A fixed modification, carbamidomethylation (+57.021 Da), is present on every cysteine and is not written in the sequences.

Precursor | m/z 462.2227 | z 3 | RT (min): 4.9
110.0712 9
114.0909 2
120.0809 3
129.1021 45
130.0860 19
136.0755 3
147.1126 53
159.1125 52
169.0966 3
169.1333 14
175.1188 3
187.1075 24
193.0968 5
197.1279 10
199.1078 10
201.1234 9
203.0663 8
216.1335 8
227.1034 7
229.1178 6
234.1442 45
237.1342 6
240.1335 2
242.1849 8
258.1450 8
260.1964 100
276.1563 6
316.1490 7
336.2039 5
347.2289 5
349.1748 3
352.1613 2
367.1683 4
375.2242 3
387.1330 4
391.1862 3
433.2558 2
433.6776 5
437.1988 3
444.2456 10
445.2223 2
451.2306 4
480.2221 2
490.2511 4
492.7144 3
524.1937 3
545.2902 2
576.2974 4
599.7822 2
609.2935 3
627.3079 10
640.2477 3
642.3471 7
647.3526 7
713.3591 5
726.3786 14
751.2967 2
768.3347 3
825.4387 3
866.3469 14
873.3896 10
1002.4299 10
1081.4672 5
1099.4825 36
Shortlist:
* SVVPECHLNDSK: 0.99
Modified residues: only the fixed ones
Calculated monoisotopic mass: 1383.6453 Da
Error: +0.7 ppm
Matched intensity: 59%
Measured neutral mass: 1383.646 Da
Peak assignments: 110.0712 = imm(H) | 129.1021 = y1-H2O | 130.0860 = y1-NH3 | 147.1126 = y1 | 159.1125 = a2 | 169.0966 = b2-H2O | 169.1333 = internal VP-CO | 187.1075 = b2 | 197.1279 = internal VP | 199.1078 = internal PE-CO | 203.0663 = internal DS | 216.1335 = y2-H2O | 227.1034 = internal PE | 234.1442 = y2 | 349.1748 = y3 | 367.1683 = y9(3+) | 387.1330 = internal PEC | 437.1988 = y7(2+) | 480.2221 = internal HLND | 492.7144 = y8-H2O(2+) | 524.1937 = internal PECH | 576.2974 = y5 | 599.7822 = y10(2+) | 713.3591 = y6 | 873.3896 = y7 | 1002.4299 = y8 | 1081.4672 = y9-H2O | 1099.4825 = y9

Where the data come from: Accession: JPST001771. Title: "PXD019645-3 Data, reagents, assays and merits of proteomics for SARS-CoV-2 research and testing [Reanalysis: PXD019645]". Recorded for this sample: material: cells. Protease used: trypsin. For these measurements the instrument was Orbitrap Fusion Lumos.